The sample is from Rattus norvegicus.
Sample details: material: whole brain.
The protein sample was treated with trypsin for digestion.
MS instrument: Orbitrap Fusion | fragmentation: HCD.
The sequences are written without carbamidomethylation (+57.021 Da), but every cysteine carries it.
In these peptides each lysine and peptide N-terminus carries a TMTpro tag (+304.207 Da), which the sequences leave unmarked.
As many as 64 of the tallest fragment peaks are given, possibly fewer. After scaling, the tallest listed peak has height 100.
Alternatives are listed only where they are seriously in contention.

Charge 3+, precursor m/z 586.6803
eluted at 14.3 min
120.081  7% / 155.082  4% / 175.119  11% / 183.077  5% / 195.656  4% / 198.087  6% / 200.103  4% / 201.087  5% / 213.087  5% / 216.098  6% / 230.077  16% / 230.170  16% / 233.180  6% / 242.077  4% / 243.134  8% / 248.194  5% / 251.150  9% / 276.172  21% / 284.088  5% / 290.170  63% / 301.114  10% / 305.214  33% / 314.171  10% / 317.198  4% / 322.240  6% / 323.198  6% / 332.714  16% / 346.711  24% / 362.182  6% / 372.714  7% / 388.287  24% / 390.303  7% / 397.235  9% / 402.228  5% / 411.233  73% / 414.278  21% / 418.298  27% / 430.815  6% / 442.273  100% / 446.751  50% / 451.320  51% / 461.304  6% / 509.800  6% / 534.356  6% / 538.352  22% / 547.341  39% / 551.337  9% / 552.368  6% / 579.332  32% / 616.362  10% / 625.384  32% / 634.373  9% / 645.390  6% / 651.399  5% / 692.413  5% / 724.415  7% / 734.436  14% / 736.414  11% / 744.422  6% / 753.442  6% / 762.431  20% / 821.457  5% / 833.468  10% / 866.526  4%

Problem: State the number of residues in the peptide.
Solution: Residues: 10.

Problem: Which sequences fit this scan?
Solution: HHLEALQSSK
Certainty: 90%
Lower-ranked matches: -

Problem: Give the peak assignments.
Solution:
- int EA-H2O, 183.08
- int QS-H2O, 198.09
- int EA, 201.09
- int QS, 216.10
- int LE, 243.13
- int HL, 251.15
- b2(2+), 290.17
- whole tag, 305.21
- int LEA, 314.17
- b3(2+), 346.71
- b4-H2O(2+), 402.23
- b4(2+), 411.23
- a1, 414.28
- b1, 442.27
- b5(2+), 446.75
- y1, 451.32
- y2, 538.35
- a2, 551.34
- b2, 579.33
- y3, 625.38
- b3, 692.41
- y4-NH3, 736.41
- y4, 753.44
- b4, 821.46
- y5, 866.53

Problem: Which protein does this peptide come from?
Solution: Amphiphysin (Amph, O08838), residues 150 to 159.

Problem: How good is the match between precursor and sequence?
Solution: Referenced to the computed m/z of 586.6766, the error is +6.2 ppm.